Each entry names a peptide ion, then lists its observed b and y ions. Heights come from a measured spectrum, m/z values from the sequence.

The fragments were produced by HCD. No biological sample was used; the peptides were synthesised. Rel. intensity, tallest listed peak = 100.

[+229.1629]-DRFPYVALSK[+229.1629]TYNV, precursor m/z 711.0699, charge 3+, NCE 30
504.2792 50 b6++
539.7978 100 b7++
596.3398 50 b8++

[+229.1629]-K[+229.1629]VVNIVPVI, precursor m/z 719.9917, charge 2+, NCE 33
231.1703 3 y2
328.2231 26 y3
427.2915 2 y4
450.3076 25 b4++
506.8496 71 b5++
556.3838 100 b6++
587.4281 2 b1
604.9102 2 b7++
654.4444 7 b8++
686.4965 1 b2
785.5649 2 b3
899.6078 5 b4
1012.6919 12 b5
1111.7604 23 b6

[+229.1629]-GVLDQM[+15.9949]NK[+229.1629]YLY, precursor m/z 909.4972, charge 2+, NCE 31
287.1917 14 b1
386.2601 33 b2
499.3441 21 b3
614.3711 100 b4
680.8866 22 b8++
742.4297 18 b5
762.4183 44 b9++
815.4865 12 y4
818.9603 51 b10++
889.4651 5 b6
929.5294 18 y5
1003.5080 4 b7
1076.5648 4 y6
1204.6234 20 y7
1319.6503 7 y8
1432.7344 8 y9
1531.8027 2 y10

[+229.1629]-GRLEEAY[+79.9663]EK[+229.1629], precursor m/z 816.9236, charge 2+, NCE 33
287.1917 5 b1
376.2757 100 y1
443.2928 43 b2
505.3183 12 y2
556.3768 13 b3
629.2894 6 b8++
673.8314 11 y8++
685.4194 48 b4
748.3480 15 y3
814.4620 58 b5
819.3851 42 y4
885.4991 7 b6
948.4277 9 y5
1077.4703 11 y6
1190.5543 20 y7
1257.5714 24 b8

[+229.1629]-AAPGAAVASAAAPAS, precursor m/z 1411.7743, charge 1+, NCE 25
274.1397 1 y3
301.2073 2 b1
372.2444 10 b2
597.3558 5 b5
668.3929 8 b6
767.4613 18 b7
838.4984 17 b8
925.5305 10 b9
996.5676 17 b10
1040.5371 10 y13
1067.6046 37 b11
1111.5742 4 y14
1138.6418 100 b12
1306.7317 6 b14

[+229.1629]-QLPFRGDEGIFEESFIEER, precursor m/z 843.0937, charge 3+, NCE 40
120.0811 78 imm. F
175.1190 100 y1
304.1616 59 y2
358.2288 71 b1
433.2041 11 y3
436.2712 7 b5++
471.3128 78 b2
522.2954 39 b7++
546.2882 9 y4
568.3656 4 b3
586.8167 8 b8++
615.3275 17 b9++
671.8694 20 b10++
693.3566 9 y5
715.4340 17 b4
745.4037 21 b11++
780.3887 28 y6
809.9250 24 b12++
874.4463 24 b13++
909.4312 39 y7
917.9623 13 b14++
1028.9841 7 y17++
1038.4739 13 y8
1043.5835 6 b7
1085.5262 6 y18++
1185.5422 33 y9
1229.6476 8 b9
1355.6478 10 y11
1484.6903 9 y12
1656.7388 6 y14

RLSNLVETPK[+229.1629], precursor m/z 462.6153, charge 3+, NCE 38
237.1679 38 y2++
270.1924 1 b2
287.6917 2 y3++
292.6794 1 b5++
357.2245 2 b3
376.2757 52 y1
471.2674 64 b4
473.3285 100 y2
574.3762 13 y3
584.3515 76 b5
683.4199 17 b6
703.4188 16 y4
812.4625 18 b7

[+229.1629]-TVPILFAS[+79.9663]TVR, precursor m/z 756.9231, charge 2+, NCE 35
175.1190 44 y1
274.1874 6 y2
331.2179 77 b1
375.2350 13 y3
430.2863 100 b2
640.4232 20 b4
753.5072 28 b5
900.5756 15 b6
1083.5598 5 y9

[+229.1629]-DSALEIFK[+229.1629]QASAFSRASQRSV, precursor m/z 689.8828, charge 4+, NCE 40
118.0863 4 y1
205.1183 8 y2
345.1971 40 b1
432.2292 16 b2
445.7438 4 y8++
489.2780 8 y4
503.2663 52 b3
576.3100 12 y5
584.6620 4 y14+++
598.3126 8 y11++
616.3503 52 b4
633.6848 8 y15+++
633.8311 4 y12++
647.3471 24 y6
671.3795 24 y16+++
681.9053 40 b8++
697.8604 16 y13++
704.0614 8 b15+++
745.3929 100 b5
745.9346 20 b9++
752.0884 4 y18+++
775.7674 8 y19+++
781.4531 12 b10++
799.4373 20 b18+++
804.7781 28 y20+++
824.9692 16 b11++
851.4710 8 b19+++
858.4770 36 b6
860.4877 12 b12++
876.4893 12 y14++
934.0219 4 b13++
950.0236 12 y15++
1005.5454 8 b7
1006.5656 12 y16++
1071.0869 4 y17++

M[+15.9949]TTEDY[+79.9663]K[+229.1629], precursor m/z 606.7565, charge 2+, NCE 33
249.0903 96 b2
350.1380 14 b3
376.2757 50 y1
432.1911 11 y4++
479.1806 5 b4
482.7149 33 y5++
533.2388 5 y6++
619.3054 54 y2
734.3323 100 y3
863.3749 37 y4
964.4226 75 y5
1065.4703 12 y6

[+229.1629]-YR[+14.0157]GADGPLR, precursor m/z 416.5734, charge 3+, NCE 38
175.1190 60 y1
193.1315 3 y3++
221.6423 2 y4++
282.1788 5 b2++
288.2030 6 y2
310.6895 2 b3++
385.2558 8 y3
393.2336 12 b1
403.7216 92 b5++
428.2434 2 y8++
432.2323 100 b6++
442.2773 85 y4
480.7587 20 b7++
537.3007 8 b8++
557.3042 13 y5
628.3413 4 y6
685.3628 14 y7
806.4358 3 b5
863.4573 9 b6

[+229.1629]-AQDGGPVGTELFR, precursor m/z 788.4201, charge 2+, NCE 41
175.1190 73 y1
301.2073 51 b1
322.1874 14 y2
429.2659 26 b2
435.2714 34 y3
544.2928 70 b3
564.3140 7 y4
574.2908 1 y11++
601.3143 18 b4
658.3358 100 b5
665.3617 5 y5
722.3832 14 y6
755.3885 11 b6
821.4516 3 y7
854.4570 22 b7
911.4784 13 b8
918.5043 9 y8
975.5258 7 y9
1012.5261 7 b9
1032.5472 83 y10
1141.5687 11 b10
1147.5742 9 y11
1254.6527 2 b11
1275.6328 6 y12